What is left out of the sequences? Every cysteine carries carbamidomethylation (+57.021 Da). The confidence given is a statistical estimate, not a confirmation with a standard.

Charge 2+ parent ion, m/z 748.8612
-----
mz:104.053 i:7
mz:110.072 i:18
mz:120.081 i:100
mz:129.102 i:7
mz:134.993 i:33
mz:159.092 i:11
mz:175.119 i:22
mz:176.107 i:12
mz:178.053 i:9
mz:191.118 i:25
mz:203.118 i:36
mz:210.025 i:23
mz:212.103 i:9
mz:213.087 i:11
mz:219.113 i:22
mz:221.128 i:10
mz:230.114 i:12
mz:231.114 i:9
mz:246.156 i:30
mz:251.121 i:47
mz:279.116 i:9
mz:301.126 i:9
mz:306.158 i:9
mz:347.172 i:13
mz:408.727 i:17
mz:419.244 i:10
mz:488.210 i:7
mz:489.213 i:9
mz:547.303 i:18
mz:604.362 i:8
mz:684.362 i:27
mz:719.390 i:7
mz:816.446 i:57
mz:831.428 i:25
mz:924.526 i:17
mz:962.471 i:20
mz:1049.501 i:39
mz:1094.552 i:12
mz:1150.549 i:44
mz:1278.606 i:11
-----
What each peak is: {"175.119": "y(1) +R", "306.158": "y(2) +M", "419.244": "y(3) +L", "547.303": "y(4) +Q", "684.362": "y(5) +H", "831.428": "y(6) +F", "962.471": "y(7) +M", "1049.501": "y(8) +S", "1150.549": "y(9) +T", "1278.606": "y(10) +Q", "219.113": "b(2) +FA", "347.172": "b(3) +Q", "191.118": "a(2)", "212.103": "internal QT-H2O", "230.114": "internal QT", "251.121": "internal MF-CO", "279.116": "internal MF", "104.053": "immonium M", "110.072": "immonium H", "120.081": "immonium F"}
Shortlist:
1. FAQTSMFHQLMR (confident)
Molecular formula: C66H101N19O17S2 | Source protein: Uncharacterized protein (LtaPh_3215351, A0A640KQ23) | Taxon: Leishmania tarentolae | Neutral mass: 1495.708 Da | Residues the ladder does not order: F1-A2

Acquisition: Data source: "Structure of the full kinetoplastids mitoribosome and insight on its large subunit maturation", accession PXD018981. Species listed for the study: Leishmania tarentolae and Trypanosoma cruzi cruzi. The sample was digested using trypsin. The spectra come from Q Exactive, and fragmentation was by HCD.